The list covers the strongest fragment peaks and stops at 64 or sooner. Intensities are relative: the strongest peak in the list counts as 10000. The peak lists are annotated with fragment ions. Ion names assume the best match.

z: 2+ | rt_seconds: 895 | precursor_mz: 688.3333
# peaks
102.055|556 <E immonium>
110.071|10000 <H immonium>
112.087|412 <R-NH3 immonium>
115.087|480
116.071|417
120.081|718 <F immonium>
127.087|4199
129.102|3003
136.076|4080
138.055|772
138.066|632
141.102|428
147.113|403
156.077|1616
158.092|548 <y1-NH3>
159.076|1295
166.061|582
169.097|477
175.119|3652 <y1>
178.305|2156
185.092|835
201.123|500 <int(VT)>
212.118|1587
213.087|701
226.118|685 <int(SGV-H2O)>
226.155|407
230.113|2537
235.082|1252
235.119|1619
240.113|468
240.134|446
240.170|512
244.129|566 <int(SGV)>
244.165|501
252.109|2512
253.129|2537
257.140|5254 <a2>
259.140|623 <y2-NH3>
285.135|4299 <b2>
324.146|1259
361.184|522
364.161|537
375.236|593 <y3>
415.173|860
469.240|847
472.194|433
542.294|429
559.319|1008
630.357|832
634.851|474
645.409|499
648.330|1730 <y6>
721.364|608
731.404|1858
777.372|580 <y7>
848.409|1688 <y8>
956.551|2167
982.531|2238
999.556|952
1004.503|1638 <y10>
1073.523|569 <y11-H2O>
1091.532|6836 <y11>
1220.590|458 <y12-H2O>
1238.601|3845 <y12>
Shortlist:
- HFSGVAEGSEVTR, 99%
Mods: none | Elemental formula: C58H90N18O21 | Theoretical neutral mass: 1374.6528 Da | Error: -0.5 ppm | Explained intensity: 47% | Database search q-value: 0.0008 | Protein's organism: Scylla paramamosain | Observed mass: 1374.652 Da | Specificity: one end was not made by the enzyme | Stretches of unproven order: G4-V5, G8-E10, V11-T12

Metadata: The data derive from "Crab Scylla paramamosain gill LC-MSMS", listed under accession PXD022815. Species of origin: Scylla paramamosain. For digestion, trypsin was used. For these measurements the instrument was Orbitrap Fusion Lumos and fragmentation was done by HCD.